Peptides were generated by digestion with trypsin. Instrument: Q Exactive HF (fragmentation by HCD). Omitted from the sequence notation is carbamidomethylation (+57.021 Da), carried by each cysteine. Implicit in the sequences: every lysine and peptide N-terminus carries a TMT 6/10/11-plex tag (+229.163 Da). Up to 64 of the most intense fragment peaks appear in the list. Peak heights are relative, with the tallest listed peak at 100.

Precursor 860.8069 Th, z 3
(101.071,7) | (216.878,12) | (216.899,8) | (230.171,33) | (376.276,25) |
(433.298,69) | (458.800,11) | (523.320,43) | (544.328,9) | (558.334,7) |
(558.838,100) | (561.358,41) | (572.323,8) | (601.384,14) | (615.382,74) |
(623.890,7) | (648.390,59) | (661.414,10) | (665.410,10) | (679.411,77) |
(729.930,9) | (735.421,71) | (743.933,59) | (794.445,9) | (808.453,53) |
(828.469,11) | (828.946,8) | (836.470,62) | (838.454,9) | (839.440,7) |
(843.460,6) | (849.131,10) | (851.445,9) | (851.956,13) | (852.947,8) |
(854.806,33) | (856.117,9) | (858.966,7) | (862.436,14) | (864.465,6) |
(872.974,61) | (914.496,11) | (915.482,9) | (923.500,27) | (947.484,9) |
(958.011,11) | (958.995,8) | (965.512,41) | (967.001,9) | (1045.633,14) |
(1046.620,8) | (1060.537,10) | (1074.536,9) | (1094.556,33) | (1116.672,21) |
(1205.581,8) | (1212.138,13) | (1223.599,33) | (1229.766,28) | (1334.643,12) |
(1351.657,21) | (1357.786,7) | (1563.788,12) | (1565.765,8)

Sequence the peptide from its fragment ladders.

The precursor ion (m/z 860.8069, charge 3+) has a neutral mass of 2579.399 Da.

y-ion ladder, read starting at the C-terminus, from H2O plus a proton (19.018):
y1 376.276: +357.258 = K(+229.16)
y2 433.298: +57.022 = G
y3 561.358: +128.060 = Q
y4 648.390: +87.032 = S
y5 735.421: +87.031 = S
y6 836.470: +101.049 = T
y7 965.512: +129.042 = E
y8 1094.556: +129.044 = E
y9 1223.599: +129.043 = E
y10 1351.657: +128.058 = Q
Step from the last y ion to MH+: 1228.75 = a gap, not read here

b ions: N-terminus first, starting mass one proton (1.007):
b ion 1045.633: +1044.626 = a gap, not read here
b ion 1116.672: +71.039 = A

The complement of y 1351.657 lies 113.08 from b 1116.672: L/I

That gives [1044.626]ALQEEETSSQGK; these steps do not settle the rest. I and L are not distinguished.

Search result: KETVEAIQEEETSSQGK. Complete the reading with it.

The gap of 1044.626 is (+229.16)-K(+229.16)ETVE, calculated 1044.622.
Calculated mass 2579.390 Da; observed 2579.399 Da.

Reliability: almost certain
Ions assigned:
ion	m/z
imm Q	101.071
cleaved tag	230.171
y1	376.276
y2	433.298
b4++	458.800
b5++	523.320
y3-NH3	544.328
b6++	558.838
y3	561.358
b7++	615.382
y4	648.390
b8++	679.411
y5	735.421
b9++	743.933
b10++	808.453
y6	836.470
prec-H2O+++	854.806
b11-NH3++	864.465
b11++	872.974
b12-H2O++	914.496
b12++	923.500
b13-H2O++	958.011
y7	965.512
b5	1045.633
y8	1094.556
b6	1116.672
y9-H2O	1205.581
y9	1223.599
y10-NH3	1334.643
y10	1351.657